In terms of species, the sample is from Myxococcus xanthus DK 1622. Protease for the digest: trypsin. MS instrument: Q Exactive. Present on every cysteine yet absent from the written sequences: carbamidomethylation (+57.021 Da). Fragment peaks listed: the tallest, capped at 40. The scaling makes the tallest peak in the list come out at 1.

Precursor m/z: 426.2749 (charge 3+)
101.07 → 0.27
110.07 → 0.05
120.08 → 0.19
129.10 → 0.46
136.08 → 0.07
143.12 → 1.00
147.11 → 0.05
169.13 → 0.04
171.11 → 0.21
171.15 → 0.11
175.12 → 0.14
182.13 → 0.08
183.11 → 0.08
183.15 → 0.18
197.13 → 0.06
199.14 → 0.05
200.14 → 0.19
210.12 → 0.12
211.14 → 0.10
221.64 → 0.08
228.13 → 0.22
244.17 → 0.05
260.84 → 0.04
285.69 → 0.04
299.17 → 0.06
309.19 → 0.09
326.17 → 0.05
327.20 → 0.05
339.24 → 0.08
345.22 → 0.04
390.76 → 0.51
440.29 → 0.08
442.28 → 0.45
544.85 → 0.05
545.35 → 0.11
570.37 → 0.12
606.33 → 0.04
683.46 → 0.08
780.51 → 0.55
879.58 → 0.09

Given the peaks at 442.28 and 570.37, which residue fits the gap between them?
Delta = 128.09; match: lysine (K) (residue mass 128.09).

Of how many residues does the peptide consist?
The peptide has 12 residues.

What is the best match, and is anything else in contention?
* GLQVVPLKPGLR (almost certain)

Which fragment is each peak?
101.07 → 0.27 imm. Q
110.07 → 0.05 n/a
120.08 → 0.19 n/a
129.10 → 0.46 n/a
136.08 → 0.07 n/a
143.12 → 1.00 a(2)
147.11 → 0.05 n/a
169.13 → 0.04 int VP-28
171.11 → 0.21 b(2)
171.15 → 0.11 int VV-28
175.12 → 0.14 y(1)
182.13 → 0.08 n/a
183.11 → 0.08 n/a
183.15 → 0.18 int PL-28
197.13 → 0.06 int VP
199.14 → 0.05 int VV
200.14 → 0.19 int QV-28
210.12 → 0.12 n/a
211.14 → 0.10 int PL
221.64 → 0.08 y(4)^2
228.13 → 0.22 int QV
244.17 → 0.05 n/a
260.84 → 0.04 n/a
285.69 → 0.04 y(5)^2
299.17 → 0.06 b(3)
309.19 → 0.09 n/a
326.17 → 0.05 n/a
327.20 → 0.05 int QVV
339.24 → 0.08 int PLK
345.22 → 0.04 y(3)
390.76 → 0.51 y(7)^2
440.29 → 0.08 y(8)^2
442.28 → 0.45 y(4)
544.85 → 0.05 n/a
545.35 → 0.11 y(10)-17^2
570.37 → 0.12 y(5)
606.33 → 0.04 n/a
683.46 → 0.08 y(6)
780.51 → 0.55 y(7)
879.58 → 0.09 y(8)

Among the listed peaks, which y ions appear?
y1, y3, y4, y5, y6, y7 and y8.